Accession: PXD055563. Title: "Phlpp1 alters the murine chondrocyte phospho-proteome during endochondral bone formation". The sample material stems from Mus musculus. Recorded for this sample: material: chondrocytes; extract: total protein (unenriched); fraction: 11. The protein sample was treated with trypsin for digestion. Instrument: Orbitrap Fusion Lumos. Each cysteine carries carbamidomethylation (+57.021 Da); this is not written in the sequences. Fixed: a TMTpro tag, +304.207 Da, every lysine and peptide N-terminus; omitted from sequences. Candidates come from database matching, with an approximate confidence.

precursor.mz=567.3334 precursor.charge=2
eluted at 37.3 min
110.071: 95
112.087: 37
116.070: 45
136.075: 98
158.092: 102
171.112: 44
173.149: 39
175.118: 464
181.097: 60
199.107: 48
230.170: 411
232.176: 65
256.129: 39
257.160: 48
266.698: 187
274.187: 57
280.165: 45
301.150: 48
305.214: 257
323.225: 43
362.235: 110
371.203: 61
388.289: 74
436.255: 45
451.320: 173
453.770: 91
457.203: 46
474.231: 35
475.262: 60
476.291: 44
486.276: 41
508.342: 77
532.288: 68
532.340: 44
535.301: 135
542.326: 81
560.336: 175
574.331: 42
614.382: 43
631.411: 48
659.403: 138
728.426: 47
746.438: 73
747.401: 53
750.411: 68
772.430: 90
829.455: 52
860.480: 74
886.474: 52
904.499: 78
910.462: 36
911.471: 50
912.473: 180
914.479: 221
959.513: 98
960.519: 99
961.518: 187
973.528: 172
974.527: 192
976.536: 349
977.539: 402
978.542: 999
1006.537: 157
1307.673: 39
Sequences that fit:
#1 GPTVSNVR: secure
Modifications: only the fixed ones
Elemental formula: C42[13C]7H85N13[15N]2O15
Error: -0.2 ppm
Share of listed intensity explained: 27%
Cleavages seen: 6 of 7
Organism: Mus musculus
Fragment matches: 112.087 = imm R-NH3 | 158.092 = y1-NH3 | 175.118 = y1 | 257.160 = y2-NH3 | 274.187 = y2 | 301.150 = internal VSN | 305.214 = whole tag | 362.235 = b1 | 371.203 = y3-NH3 | 475.262 = y4 | 532.340 = a3 | 542.326 = b3-H2O | 560.336 = b3 | 574.331 = y5 | 631.411 = a4 | 659.403 = b4 | 728.426 = b5-H2O | 746.438 = b5 | 772.430 = y7 | 860.480 = b6